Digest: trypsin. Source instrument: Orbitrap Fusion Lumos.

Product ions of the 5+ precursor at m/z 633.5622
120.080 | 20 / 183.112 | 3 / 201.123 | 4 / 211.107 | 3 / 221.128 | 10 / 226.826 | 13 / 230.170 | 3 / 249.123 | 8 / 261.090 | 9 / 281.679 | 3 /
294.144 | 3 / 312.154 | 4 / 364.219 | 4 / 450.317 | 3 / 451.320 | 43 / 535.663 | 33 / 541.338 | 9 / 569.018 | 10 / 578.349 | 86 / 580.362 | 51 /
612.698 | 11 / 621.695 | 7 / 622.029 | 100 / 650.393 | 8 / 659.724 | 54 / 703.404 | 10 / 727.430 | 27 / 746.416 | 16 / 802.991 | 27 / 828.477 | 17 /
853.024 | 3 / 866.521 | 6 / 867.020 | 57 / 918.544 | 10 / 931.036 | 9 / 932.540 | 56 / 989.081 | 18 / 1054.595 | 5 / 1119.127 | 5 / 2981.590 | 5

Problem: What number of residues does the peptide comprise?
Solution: A total of 19 residues.

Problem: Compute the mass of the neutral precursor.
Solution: Computed: 3162.775 Da. Method: (m/z − 1.00728) × 5.

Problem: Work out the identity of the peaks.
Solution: 451.320 is y1+ +K[TMTpro]; 580.362 is y2+ +E; 727.430 is y3+ +F; 364.219 is y3++; 828.477 is y4+ +T; 802.991 is b9++; 535.663 is b9+++; 867.020 is b10++ +Q; 578.349 is b10+++; 932.540 is b11++ +M; 622.029 is b11+++; 989.081 is b12++ +I; 659.724 is b12+++; 1054.595 is b13++ +M; 703.404 is b13+++; 1119.127 is b14++ +E; 746.416 is b14+++; 281.679 is y2-H2O++; 183.112 is int(VT-H2O); 201.123 is int(VT); 221.128 is int(TF-CO); 249.123 is int(TF); 261.090 is int(ME); 120.080 is Imm-F

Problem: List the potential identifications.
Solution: {"[TMTpro]-FK[TMTpro]RPVVPGDQMIMEVTFEK[TMTpro]": "firm, 99%"}

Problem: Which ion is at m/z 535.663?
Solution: mz=535.663; ion=b9+++; description=the first 9 residues (FKRPVVPGD), charge 3+

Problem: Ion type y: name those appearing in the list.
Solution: y1, y2, y3 and y4.

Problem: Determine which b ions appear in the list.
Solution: b9, b10, b11, b12, b13 and b14.

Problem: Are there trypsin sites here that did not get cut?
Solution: Missed sites: 1, after K2.